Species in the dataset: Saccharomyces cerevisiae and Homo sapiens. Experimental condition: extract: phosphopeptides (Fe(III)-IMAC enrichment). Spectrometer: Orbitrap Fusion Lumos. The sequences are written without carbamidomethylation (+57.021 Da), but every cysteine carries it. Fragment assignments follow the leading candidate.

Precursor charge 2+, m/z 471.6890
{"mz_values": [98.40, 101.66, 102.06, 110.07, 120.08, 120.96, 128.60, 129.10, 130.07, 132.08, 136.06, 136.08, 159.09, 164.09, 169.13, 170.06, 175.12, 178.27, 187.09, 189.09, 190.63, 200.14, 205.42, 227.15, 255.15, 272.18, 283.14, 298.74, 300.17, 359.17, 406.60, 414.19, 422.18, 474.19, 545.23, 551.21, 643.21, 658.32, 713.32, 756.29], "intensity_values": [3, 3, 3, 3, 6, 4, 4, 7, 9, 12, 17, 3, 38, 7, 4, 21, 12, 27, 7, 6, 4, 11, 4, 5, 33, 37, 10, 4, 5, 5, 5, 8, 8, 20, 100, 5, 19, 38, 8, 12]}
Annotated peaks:
y1	175.12
y5	643.21
y6	756.29
b2	300.17
y3-98	359.17
y4-98	474.19
y5-98	545.23
y6-98	658.32
a2	272.18
W immonium	159.09
Ranking:
#1 WLADS[Phospho]DR	99%
Modified residues: phosphorylation on S5
Molecular formula: C37H56N11O16P
Neutral mass: 941.363 Da
Order not fixed by the main ion series: A3-D6